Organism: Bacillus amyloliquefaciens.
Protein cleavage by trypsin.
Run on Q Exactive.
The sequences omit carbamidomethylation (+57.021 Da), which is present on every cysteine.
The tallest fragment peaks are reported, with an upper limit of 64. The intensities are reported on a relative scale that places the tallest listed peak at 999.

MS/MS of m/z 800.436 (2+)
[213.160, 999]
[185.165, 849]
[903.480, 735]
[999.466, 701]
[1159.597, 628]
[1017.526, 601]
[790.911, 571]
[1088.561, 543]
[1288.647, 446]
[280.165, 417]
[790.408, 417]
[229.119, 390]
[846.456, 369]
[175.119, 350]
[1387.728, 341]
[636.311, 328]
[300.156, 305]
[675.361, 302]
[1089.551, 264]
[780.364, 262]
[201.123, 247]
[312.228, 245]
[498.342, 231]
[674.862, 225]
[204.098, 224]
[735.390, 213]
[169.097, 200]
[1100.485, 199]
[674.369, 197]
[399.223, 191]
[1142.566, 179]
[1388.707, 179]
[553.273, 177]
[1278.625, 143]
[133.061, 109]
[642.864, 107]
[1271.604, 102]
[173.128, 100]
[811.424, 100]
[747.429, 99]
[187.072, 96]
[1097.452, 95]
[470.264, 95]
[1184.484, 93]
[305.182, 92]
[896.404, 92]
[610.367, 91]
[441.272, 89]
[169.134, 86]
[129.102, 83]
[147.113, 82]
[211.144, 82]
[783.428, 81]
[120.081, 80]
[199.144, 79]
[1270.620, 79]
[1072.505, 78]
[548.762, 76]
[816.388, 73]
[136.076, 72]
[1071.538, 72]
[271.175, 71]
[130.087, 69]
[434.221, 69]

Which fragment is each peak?
y1 +K (147.11), y3 +GT (305.18), y4 +E (434.22), y8 (846.46), y9 +G (903.48), y10 +N (1017.53), y11 +A (1088.56), y12 +A (1159.60), y13 +E (1288.65), b2 +IV (213.16), b3 +V (312.23), b4 +E (441.27), y1-H2O (129.10), y1-NH3 (130.09), y11-NH3 (1071.54), y12-NH3 (1142.57), y13-H2O (1270.62), y13-NH3 (1271.60), y13-NH3²⁺ (636.31), a2 (185.17), internal-EG (187.07), internal-VV (199.14), internal-VE-CO (201.12), internal-VE (229.12), internal-VEA (300.16), internal-VVEA (399.22)

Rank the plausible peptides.
IVVEAANGPTTLEGTK
Certainty: 0.99
Also possible: none

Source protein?
Glutamate dehydrogenase (BKP66_14005, A0AAP7N7U4), residues 320 to 335; the same sequence is also encoded elsewhere (other genes: 1).

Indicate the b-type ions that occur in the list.
b2, b3 and b4.

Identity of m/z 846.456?
The annotation at m/z 846.456 is y8, which stands for the last 8 residues (PTTLEGTK), charge 1+.